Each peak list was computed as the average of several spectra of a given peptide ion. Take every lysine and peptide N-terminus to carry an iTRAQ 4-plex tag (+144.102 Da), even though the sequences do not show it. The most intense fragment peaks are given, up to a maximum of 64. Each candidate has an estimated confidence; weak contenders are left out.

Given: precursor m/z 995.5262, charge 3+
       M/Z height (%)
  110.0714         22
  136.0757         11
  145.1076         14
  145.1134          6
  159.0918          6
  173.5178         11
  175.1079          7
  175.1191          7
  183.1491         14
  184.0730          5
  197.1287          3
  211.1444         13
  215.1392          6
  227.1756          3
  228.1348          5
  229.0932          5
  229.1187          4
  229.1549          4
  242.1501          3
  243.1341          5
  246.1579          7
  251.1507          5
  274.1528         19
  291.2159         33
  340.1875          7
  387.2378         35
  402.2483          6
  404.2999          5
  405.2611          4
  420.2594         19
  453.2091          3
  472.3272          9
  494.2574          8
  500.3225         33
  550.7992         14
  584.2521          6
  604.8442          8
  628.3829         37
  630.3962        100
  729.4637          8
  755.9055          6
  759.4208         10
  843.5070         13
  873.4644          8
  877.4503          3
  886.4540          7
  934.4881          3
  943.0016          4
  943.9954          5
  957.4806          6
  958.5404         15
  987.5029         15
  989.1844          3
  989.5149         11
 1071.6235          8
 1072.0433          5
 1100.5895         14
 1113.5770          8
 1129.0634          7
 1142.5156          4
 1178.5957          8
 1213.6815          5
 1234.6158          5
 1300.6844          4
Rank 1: ELIQMNNLIFDVSDHLDNVPIEK (99%)
Modified residues: only the fixed ones | Molecular formula: C127[13C]6H214N32[15N]2O41S | Order not fixed by the main ion series: F10-D14, P20-I21
Ion assignments:
291.2159: y(1)
420.2594: y(2)
630.3962: y(4)
729.4637: y(5)
843.5070: y(6)
958.5404: y(7)
1071.6235: y(8)
604.8442: y(9)²⁺
886.4540: y(14)²⁺
943.0016: y(15)²⁺
1113.5770: y(18)²⁺
274.1528: b(1)
387.2378: b(2)
500.3225: b(3)
628.3829: b(4)
759.4208: b(5)
873.4644: b(6)
987.5029: b(7)
1100.5895: b(8)
1213.6815: b(9)
957.4806: b(15)²⁺
402.2483: y(2)-H2O
877.4503: y(14)-H2O²⁺
934.4881: y(15)-NH3²⁺
1234.6158: y(20)-NH3²⁺
246.1579: a(1)
472.3272: a(3)
989.5149: parent-H2O³⁺
183.1491: internal PI-CO
197.1287: internal VP
211.1444: internal PI
215.1392: internal IE-CO
227.1756: internal LI
228.1348: internal NL
229.0932: internal NN
229.1187: internal LD
242.1501: internal IQ
243.1341: internal IE
251.1507: internal HL
340.1875: internal PIE
453.2091: internal SDHL
110.0714: immonium H
145.1076: tag ion

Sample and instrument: Sample origin: Plasmodium falciparum. The experiment used HCD for fragmentation.